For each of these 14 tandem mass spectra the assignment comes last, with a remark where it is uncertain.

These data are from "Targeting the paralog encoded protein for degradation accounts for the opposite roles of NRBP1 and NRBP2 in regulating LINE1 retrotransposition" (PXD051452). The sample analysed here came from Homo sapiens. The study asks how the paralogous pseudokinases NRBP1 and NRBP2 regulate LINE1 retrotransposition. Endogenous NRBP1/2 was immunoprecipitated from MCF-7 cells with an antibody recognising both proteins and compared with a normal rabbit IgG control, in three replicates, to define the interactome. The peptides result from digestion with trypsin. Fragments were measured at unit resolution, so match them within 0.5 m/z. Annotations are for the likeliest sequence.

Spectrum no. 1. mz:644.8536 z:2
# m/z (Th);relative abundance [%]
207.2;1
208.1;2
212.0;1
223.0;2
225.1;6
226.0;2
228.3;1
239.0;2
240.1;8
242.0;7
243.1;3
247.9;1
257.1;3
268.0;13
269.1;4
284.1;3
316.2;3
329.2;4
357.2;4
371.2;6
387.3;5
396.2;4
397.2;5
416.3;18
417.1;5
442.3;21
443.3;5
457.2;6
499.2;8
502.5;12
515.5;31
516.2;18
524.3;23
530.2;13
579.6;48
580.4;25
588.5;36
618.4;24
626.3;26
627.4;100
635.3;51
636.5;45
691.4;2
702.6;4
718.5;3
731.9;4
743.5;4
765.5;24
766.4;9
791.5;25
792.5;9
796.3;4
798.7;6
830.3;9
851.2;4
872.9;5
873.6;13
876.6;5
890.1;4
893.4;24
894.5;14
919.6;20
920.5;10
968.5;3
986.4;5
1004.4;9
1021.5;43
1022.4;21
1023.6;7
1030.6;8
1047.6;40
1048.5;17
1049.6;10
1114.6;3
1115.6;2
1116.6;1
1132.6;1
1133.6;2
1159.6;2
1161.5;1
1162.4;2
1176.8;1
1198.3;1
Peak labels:
416.3  y3+ +LKR
618.4  y5+ +SD
765.5  y6+ +F
893.4  y7+ +Q
1021.5  y8+ +Q
268.0  b2+ +(+26.02)-IQ
396.2  b3+ +Q
524.3  b4+ +Q
873.6  b7+ +FSD
986.4  b8+ +L
1114.6  b9+ +K
876.6  y7-NH3+
1004.4  y8-NH3+
502.5  y8-H2O++
968.5  b8-H2O+
240.1  a2+
417.1  y3+ iso1
766.4  y6+ iso1
894.5  y7+ iso1
1022.4  y8+ iso1
1115.6  b9+ iso1
Best match: (+26.02)-IQQQFSDLKR
Match confidence: low, 40%
Close rivals: -

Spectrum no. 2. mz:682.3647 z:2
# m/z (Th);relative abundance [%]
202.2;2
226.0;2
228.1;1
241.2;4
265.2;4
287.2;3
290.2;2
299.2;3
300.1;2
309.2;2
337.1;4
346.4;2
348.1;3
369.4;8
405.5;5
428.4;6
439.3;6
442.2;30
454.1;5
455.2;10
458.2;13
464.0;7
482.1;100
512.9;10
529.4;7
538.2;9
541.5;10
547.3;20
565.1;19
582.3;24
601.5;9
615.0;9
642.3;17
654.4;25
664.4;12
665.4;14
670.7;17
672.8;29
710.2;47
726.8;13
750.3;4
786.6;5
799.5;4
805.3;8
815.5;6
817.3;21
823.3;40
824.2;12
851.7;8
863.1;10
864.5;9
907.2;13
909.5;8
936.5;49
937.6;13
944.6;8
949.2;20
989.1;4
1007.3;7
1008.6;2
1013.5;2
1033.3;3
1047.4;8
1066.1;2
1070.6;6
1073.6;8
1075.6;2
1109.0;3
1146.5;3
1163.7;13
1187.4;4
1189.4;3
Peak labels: no ion series assigned
Best match: unidentified

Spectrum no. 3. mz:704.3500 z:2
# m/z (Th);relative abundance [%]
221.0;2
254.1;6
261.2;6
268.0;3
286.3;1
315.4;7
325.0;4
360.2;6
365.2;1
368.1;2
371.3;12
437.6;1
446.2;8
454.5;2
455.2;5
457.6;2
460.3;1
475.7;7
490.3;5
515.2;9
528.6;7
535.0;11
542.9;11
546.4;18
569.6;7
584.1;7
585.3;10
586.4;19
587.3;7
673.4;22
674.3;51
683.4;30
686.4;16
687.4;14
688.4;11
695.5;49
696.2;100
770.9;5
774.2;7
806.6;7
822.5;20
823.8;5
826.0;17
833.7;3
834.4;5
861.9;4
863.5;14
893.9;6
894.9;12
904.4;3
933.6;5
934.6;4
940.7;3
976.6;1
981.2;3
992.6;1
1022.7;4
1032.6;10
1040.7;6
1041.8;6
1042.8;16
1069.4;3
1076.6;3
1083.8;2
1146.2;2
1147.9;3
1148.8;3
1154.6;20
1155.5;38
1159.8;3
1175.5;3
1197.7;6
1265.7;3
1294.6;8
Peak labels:
261.2  y3+ +GGK
360.2  y4+ +V
546.4  y6+ +AD
822.5  y8+ +LY
1154.6  y11+ +NM(+15.99)A
254.1  b2+ +(+26.02)-VQ
515.2  b4+ +NM(+15.99)
586.4  b5+ +A
933.6  b8+ +LYA
1265.7  y12-NH3+
695.5  precursor-H2O++
587.3  b5+ iso1
Best match: (+26.02)-VQNM(+15.99)ALYADVGGK
Match confidence: high, 90%
Close rivals: -
Modified residues: an acetaldehyde adduct on the N-terminus and oxidation on M4
Calculated mass: 1406.6864 Da
Bond coverage: 7 of 12
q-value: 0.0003
Protein: Translocon-associated protein subunit delta (SSR4, P51571)
Order not fixed by the main ion series: V1-Q2, N3-M4, L6-Y7, G11-K13

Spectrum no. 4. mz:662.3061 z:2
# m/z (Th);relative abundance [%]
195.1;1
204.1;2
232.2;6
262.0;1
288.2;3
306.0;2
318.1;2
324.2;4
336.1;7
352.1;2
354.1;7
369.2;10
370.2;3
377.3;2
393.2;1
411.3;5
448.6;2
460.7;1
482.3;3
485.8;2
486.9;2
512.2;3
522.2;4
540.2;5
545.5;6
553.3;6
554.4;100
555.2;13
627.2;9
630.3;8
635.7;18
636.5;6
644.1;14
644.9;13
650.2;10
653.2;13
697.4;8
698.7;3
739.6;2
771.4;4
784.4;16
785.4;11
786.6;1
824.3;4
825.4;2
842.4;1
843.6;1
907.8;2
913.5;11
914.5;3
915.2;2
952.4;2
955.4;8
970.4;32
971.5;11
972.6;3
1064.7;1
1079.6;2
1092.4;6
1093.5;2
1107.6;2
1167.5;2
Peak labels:
232.2  y2+ +GR
369.2  y3+ +H
482.3  y4+ +I
553.3  y5+ +A
697.4  y7+ +GS
784.4  y8+ +S
913.5  y9+ +E
970.4  y10+ +G
1107.6  y11+ +H
554.4  y11++
354.1  b3+ +SQ(+0.98)H
411.3  b4+ +G
540.2  b5+ +E
627.2  b6+ +S
771.4  b8+ +GS
955.4  b10+ +AI
1092.4  b11+ +H
336.1  b3-H2O+
393.2  b4-H2O+
522.2  b5-H2O+
824.3  b9-H2O+
512.2  a5+
653.2  precursor-H2O++
370.2  y3+ iso1
914.5  y9+ iso1
971.5  y10+ iso1
1093.5  b11+ iso1
Best match: SQ(+0.98)HGESGSAIHGR
Match confidence: very high, 98%
Close rivals: -
Modified residues: deamidation on Q2
Calculated mass: 1322.5963 Da
Bond coverage: 9 of 12
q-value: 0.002
Protein: Filaggrin-2 (FLG2, Q5D862)
Order not fixed by the main ion series: S1-Q2, G7-S8, G12-R13

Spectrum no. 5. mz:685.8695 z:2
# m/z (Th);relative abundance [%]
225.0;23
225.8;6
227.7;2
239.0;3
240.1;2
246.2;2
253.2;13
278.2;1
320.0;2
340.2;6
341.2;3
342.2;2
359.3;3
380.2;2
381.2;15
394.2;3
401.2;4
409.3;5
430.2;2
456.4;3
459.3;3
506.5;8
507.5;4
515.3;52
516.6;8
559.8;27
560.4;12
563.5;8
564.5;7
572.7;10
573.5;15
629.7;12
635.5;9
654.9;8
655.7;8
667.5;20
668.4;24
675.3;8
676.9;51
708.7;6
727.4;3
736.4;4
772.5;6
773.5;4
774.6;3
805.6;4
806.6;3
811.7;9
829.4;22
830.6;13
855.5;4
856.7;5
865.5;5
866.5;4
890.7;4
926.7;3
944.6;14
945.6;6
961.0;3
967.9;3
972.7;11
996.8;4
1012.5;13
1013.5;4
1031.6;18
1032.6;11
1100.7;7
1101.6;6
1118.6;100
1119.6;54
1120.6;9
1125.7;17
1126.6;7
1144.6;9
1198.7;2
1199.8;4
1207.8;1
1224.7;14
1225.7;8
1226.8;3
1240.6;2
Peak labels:
246.2  y2+ +VK
359.3  y3+ +I
506.5  y4+ +F
635.5  y5+ +E
772.5  y6+ +H
829.4  y7+ +G
944.6  y8+ +D
1031.6  y9+ +S
1118.6  y10+ +S
559.8  y10++
253.2  b2+ +(+26.02)-LI
340.2  b3+ +S
736.4  b7+
865.5  b8+ +E
1012.5  b9+ +F
1125.7  b10+ +I
1224.7  b11+ +V
409.3  b4-H2O+
676.9  precursor-H2O++
507.5  y4+ iso1
773.5  y6+ iso1
830.6  y7+ iso1
945.6  y8+ iso1
1032.6  y9+ iso1
1119.6  y10+ iso1
1126.6  b10+ iso1
1225.7  b11+ iso1
Best match: (+26.02)-LISSDGHEFIVK
Match confidence: low, 45%
Close rivals: -

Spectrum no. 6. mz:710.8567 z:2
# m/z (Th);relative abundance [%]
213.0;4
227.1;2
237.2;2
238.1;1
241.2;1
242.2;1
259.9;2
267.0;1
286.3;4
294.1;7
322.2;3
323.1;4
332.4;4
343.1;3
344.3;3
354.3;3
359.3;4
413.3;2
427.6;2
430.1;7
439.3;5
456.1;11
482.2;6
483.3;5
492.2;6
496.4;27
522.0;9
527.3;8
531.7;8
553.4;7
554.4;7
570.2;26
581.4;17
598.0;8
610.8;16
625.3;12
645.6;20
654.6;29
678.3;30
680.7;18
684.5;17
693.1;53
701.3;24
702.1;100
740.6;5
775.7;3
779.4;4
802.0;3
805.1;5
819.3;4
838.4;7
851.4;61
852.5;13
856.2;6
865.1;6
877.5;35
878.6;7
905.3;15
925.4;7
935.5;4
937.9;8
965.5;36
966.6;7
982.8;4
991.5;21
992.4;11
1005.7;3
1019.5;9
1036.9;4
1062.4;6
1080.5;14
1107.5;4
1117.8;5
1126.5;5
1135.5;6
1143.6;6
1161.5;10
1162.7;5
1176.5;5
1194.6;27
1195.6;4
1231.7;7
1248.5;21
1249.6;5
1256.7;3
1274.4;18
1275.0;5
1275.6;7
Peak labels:
359.3  y3+ +VLK
496.4  y4+ +H
625.3  y5+ +E
851.4  y7+ +PE
965.5  y8+ +N
1080.5  y9+ +D
1194.6  y10+ +N
598.0  y10++
227.1  b2+ +(+26.02)-IS
456.1  b4+ +ND
570.2  b5+ +N
925.4  b8+ +PEE
1161.5  b10+ +HV
581.4  b10++
1274.4  b11+ +L
242.2  y2-H2O+
1176.5  y10-H2O+
323.1  b3-H2O+
779.4  b7-NH3+
1256.7  b11-H2O+
702.1  precursor-H2O++
852.5  y7+ iso1
966.6  y8+ iso1
1195.6  y10+ iso1
Best match: (+26.02)-ISNDNPEEHVLK
Match confidence: very low, 25%
Close rivals: -

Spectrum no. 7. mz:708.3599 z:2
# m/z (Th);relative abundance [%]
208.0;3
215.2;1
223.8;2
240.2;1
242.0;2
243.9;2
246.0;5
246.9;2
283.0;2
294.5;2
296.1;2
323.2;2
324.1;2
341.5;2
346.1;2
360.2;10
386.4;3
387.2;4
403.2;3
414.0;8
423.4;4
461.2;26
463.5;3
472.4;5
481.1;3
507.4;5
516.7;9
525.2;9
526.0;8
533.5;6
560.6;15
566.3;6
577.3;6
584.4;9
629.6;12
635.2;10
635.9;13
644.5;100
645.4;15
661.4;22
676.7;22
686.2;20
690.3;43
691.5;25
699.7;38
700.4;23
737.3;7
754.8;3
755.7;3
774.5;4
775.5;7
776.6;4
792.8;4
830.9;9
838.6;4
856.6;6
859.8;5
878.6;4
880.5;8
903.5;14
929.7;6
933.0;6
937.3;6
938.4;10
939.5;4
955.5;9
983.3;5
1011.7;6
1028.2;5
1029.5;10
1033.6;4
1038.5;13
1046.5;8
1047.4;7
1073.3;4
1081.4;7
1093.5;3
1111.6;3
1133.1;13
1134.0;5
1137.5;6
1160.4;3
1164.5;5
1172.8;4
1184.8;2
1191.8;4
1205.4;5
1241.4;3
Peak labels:
360.2  y3+ +NAR
461.2  y4+ +T
661.4  y6+ +TV
774.5  y7+ +L
903.5  y8+ +E
1046.5  y9+ +E(+14.02)
644.5  y12++ +PGS
856.6  b9+
955.5  b10+ +V
1029.5  y9-NH3+
208.0  b3-H2O+
737.3  b8-H2O+
1038.5  b11-H2O+
699.7  precursor-H2O++
1047.4  y9+ iso1
Best match: AGPGSE(+14.02)ELTVTNAR
Match confidence: moderate, 80%
Close rivals: AGPGSEE(+14.02)LTVTNAR, very low, 5%
Protein: Kinesin-like protein KIFC1 (KIFC1, Q9BW19)

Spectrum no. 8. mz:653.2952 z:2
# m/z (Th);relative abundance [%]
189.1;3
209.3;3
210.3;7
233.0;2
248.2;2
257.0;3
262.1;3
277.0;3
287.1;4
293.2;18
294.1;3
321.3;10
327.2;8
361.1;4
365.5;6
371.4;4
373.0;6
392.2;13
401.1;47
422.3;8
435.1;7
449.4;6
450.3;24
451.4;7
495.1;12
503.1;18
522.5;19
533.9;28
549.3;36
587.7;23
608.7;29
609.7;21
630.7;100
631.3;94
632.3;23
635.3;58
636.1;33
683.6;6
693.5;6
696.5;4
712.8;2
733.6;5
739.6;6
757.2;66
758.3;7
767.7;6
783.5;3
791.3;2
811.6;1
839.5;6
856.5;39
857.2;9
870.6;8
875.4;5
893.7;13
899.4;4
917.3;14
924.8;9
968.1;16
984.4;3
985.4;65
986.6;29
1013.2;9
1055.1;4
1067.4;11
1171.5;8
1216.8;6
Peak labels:
495.1  y4+
757.2  y6+ +FD
856.5  y7+ +V
985.4  y8+ +E
321.3  b2+ +(+26.02)-FF
450.3  b3+ +E
549.3  b4+ +V
696.5  b5+ +F
277.0  y2-NH3+
293.2  a2+
422.3  a3+
984.4  a8+
451.4  b3+ iso1
758.3  y6+ iso1
986.6  y8+ iso1
Best match: (+26.02)-FFEVFDNSM(+15.99)K
Match confidence: high, 85%
Close rivals: -
Modified residues: an acetaldehyde adduct on the N-terminus and oxidation on M9
Calculated mass: 1304.5747 Da
Bond coverage: 5 of 9
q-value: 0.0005
Protein: Transformation/transcription domain-associated protein (TRRAP, Q9Y4A5)
Order not fixed by the main ion series: F1-F2, N7-K10

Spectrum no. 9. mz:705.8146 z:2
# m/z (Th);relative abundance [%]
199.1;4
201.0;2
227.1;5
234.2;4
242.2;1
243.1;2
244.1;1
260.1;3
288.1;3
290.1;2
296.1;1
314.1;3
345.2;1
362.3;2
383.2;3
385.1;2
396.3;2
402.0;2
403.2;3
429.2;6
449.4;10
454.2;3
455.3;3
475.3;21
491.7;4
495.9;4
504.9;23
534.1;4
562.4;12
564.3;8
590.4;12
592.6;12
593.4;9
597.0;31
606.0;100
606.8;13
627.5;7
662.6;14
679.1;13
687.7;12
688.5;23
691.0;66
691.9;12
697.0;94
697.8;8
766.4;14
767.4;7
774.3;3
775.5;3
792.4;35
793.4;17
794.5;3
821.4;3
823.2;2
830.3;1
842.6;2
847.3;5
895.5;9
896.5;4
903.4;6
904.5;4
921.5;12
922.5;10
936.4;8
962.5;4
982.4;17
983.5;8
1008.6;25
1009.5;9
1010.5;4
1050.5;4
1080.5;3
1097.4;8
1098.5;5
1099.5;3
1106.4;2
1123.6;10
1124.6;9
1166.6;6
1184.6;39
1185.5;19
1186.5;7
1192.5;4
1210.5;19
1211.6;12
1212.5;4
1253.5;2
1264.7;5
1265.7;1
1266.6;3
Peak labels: no ion series assigned
Best match: no peptide assigned

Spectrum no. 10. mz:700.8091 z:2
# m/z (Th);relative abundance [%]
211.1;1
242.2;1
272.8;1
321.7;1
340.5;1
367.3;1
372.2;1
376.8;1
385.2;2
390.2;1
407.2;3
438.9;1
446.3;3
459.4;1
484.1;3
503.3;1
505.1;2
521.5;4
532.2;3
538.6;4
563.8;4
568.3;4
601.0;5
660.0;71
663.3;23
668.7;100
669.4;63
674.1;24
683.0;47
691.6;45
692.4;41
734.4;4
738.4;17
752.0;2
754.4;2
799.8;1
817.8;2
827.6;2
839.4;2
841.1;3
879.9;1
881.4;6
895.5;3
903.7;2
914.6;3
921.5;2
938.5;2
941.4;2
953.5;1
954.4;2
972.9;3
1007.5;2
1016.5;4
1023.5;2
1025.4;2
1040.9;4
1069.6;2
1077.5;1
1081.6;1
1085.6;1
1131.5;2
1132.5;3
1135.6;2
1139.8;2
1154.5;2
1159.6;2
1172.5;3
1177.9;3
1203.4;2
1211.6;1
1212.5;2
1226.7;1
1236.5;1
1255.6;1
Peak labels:
738.4  y7+
1016.5  y9+ +YD
1131.5  y10+ +D
663.3  b5+
734.4  b6+ +A
881.4  b7+ +M(+15.99)
1025.4  b9+ +GS
446.3  y4-NH3+
921.5  b8-NH3+
691.6  precursor-H2O++
Best match: (+42.01)-ARDYDAM(+15.99)GSQTK
Match confidence: low, 55%
Close rivals: -

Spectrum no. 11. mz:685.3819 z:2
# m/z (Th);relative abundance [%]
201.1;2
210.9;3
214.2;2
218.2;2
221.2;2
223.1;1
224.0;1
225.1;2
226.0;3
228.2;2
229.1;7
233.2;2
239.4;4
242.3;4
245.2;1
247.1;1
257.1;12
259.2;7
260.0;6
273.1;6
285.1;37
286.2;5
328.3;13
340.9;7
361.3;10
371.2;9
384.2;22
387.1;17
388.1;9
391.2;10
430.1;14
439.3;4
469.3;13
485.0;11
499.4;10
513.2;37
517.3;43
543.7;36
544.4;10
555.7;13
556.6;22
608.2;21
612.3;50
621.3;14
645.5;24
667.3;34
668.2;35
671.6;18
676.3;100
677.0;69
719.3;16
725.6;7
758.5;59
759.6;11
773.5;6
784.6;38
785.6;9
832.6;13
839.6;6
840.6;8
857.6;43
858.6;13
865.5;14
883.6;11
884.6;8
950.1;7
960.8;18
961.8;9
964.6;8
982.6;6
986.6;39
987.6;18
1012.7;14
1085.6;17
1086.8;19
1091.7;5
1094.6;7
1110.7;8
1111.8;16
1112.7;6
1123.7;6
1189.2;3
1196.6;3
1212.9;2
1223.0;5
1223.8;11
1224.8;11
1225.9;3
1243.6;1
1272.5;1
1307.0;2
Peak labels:
517.3  y4+
645.5  y5+ +K
758.5  y6+ +L
857.6  y7+ +V
986.6  y8+ +E
1085.6  y9+ +V
543.7  y9++
608.2  y10++ +E
285.1  b2+ +(+26.02)-EE
384.2  b3+ +V
513.2  b4+ +E
612.3  b5+ +V
725.6  b6+ +L
982.6  b8+ +KE
1110.7  b9+ +Q
1223.8  b10+ +I
242.3  y2-H2O+
371.2  y3-NH3+
499.4  y4-H2O+
839.6  y7-H2O+
840.6  y7-NH3+
485.0  y8-H2O++
964.6  b8-H2O+
257.1  a2+
676.3  precursor-H2O++
759.6  y6+ iso1
858.6  y7+ iso1
987.6  y8+ iso1
1224.8  b10+ iso1
Best match: (+26.02)-EEVEVLKEQIK
Match confidence: high, 90%
Close rivals: -
Modified residues: an acetaldehyde adduct on the N-terminus
Calculated mass: 1368.7500 Da
Bond coverage: 10 of 10
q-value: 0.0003
Order not fixed by the main ion series: none

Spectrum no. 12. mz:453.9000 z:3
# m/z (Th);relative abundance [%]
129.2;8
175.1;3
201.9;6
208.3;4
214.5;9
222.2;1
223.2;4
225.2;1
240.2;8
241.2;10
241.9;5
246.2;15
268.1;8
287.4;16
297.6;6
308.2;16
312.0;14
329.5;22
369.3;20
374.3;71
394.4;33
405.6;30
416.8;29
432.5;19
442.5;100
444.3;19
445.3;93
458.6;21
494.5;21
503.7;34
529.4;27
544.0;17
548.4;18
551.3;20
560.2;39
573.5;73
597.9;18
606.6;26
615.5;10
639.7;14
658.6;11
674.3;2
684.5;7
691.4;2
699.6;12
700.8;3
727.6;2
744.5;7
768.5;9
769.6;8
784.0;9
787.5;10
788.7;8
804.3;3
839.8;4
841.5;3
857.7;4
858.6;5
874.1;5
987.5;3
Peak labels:
175.1  y1+ +R
246.2  y2+ +A
374.3  y3+ +Q
445.3  y4+ +A
223.2  y4++
573.5  y5+ +Q
287.4  y5++
560.2  y10++
529.4  b5+
658.6  b6+ +E
787.5  b7+ +E
394.4  b7++
458.6  b8++ +Q
684.5  y6-H2O+
225.2  b2-NH3+
Best match: LKQ(+0.98)SAEEQAQAR
Match confidence: high, 90%
Close rivals: -
Modified residues: deamidation on Q3
Calculated mass: 1358.6790 Da
Bond coverage: 8 of 11
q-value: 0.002
Protein: Plectin (PLEC, Q15149)
Order not fixed by the main ion series: L1-K2, Q3-A5

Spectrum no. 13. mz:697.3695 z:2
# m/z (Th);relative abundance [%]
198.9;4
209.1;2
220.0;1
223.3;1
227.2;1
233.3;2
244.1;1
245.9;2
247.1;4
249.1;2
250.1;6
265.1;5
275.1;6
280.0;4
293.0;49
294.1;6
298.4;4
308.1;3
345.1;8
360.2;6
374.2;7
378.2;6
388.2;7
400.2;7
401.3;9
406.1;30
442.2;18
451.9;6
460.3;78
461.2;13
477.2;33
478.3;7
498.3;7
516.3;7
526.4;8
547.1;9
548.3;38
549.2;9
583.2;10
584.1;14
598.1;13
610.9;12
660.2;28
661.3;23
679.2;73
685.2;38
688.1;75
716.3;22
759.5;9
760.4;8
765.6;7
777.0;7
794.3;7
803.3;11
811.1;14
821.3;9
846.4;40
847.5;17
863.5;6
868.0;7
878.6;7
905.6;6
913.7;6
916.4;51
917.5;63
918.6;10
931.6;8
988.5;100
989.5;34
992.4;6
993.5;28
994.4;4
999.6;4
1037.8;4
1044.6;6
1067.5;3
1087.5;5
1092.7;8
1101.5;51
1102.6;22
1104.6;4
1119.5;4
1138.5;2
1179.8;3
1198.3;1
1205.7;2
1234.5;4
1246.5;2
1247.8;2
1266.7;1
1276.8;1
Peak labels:
460.3  y4+
660.2  y6+ +SI
759.5  y7+ +V
846.4  y8+ +S
917.5  y9+ +A
988.5  y10+ +A
1101.5  y11+ +I
293.0  b2+ +(+26.02)-EH
406.1  b3+ +I
477.2  b4+ +A
548.3  b5+ +A
821.3  b8+ +SVS
345.1  y3-H2O+
442.2  y4-H2O+
610.9  y12-H2O++
275.1  b2-H2O+
388.2  b3-H2O+
716.3  b7-H2O+
803.3  b8-H2O+
916.4  b9-H2O+
265.1  a2+
378.2  a3+
688.1  precursor-H2O++
461.2  y4+ iso1
478.3  b4+ iso1
549.2  b5+ iso1
847.5  y8+ iso1
918.6  y9+ iso1
989.5  y10+ iso1
1102.6  y11+ iso1
Best match: (+26.02)-EHIAASVSIPSEK
Match confidence: high, 85%
Close rivals: -
Modified residues: an acetaldehyde adduct on the N-terminus
Calculated mass: 1392.7249 Da
Bond coverage: 8 of 12
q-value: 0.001
Protein: Large proline-rich protein BAG6 (BAG6, P46379)
Order not fixed by the main ion series: E1-H2, P10-K13

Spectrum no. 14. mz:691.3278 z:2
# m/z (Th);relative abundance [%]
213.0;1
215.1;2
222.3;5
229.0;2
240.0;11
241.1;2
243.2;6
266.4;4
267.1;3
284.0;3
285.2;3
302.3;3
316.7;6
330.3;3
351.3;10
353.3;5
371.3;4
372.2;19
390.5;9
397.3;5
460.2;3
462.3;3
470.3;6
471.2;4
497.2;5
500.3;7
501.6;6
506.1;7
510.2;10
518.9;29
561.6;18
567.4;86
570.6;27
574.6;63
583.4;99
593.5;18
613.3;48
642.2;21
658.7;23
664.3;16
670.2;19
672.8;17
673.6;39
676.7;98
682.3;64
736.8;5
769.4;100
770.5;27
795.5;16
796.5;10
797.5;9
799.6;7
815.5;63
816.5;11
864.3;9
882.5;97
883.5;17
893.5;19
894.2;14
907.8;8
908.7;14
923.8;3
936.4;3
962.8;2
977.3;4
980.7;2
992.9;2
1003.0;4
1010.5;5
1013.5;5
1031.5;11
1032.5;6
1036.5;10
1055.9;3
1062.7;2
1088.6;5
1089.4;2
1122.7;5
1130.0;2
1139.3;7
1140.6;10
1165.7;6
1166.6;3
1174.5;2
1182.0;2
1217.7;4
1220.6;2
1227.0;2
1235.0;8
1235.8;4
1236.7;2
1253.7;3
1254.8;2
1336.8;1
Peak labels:
351.3  y3+ +GFK
567.4  y5+ +SE
769.4  y7+ +SD
882.5  y8+ +I
1010.5  y9+ +K
570.6  y10++ +E
243.2  b2+ +(+26.02)-SE
372.2  b3+ +E
500.3  b4+ +K
613.3  b5+ +I
815.5  b7+ +SD
1031.5  b9+ +SE
1088.6  b10+ +G
462.3  y4-H2O+
664.3  y6-H2O+
561.6  y10-H2O++
1013.5  b9-H2O+
1217.7  b11-H2O+
770.5  y7+ iso1
816.5  b7+ iso1
883.5  y8+ iso1
1032.5  b9+ iso1
1089.4  b10+ iso1
Best match: (+26.02)-SEEKISDSEGFK
Match confidence: high, 85%
Close rivals: -
Modified residues: an acetaldehyde adduct on the N-terminus
Calculated mass: 1380.6409 Da
Bond coverage: 7 of 11
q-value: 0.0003
Protein: Splicing factor, proline- and glutamine-rich (SFPQ, P23246)
Order not fixed by the main ion series: S1-E2, S6-D7, S8-E9, F11-K12